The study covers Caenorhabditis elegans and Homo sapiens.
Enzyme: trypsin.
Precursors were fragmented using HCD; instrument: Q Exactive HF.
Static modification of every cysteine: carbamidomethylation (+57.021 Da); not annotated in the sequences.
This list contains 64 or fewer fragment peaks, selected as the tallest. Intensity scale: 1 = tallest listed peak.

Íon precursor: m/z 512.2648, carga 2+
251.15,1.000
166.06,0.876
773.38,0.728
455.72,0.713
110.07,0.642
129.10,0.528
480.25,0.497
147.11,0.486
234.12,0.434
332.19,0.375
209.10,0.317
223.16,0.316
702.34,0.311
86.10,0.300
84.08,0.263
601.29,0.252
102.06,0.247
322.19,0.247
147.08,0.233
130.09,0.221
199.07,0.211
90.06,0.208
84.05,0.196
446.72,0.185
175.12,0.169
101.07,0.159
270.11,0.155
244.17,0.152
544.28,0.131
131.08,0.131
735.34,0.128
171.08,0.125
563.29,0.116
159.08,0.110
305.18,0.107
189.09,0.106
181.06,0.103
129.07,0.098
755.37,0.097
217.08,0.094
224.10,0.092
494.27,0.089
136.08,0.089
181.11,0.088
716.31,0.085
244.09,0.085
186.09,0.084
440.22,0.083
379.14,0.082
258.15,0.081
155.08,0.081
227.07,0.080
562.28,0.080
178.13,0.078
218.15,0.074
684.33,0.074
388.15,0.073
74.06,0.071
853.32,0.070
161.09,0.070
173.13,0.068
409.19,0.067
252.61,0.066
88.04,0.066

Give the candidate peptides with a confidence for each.
IHATGPDGQK, almost certain, 99%

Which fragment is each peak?
251.15 = b2, 773.38 = y8, 455.72 = y9++, 110.07 = H immonium, 129.10 = y1-H2O, 147.11 = y1, 332.19 = y3, 209.10 = internal-HA, 223.16 = a2, 702.34 = y7, 86.10 = L/I immonium, 84.08 = K-NH3 immonium, 601.29 = y6, 322.19 = b3, 130.09 = y1-NH3, 84.05 = Q-NH3 immonium, 446.72 = y9-H2O++, 101.07 = Q immonium, 270.11 = internal-GPD, 544.28 = y5, 131.08 = internal-TG-CO, 159.08 = internal-TG, 755.37 = y8-H2O, 181.11 = internal-HA-CO, 186.09 = internal-GQ, 258.15 = y2-NH3, 155.08 = internal-GP, 684.33 = y7-H2O, 74.06 = T immonium, 88.04 = D immonium

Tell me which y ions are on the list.
y1, y3, y5, y6, y7, y8 and y9.

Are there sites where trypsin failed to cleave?
None present.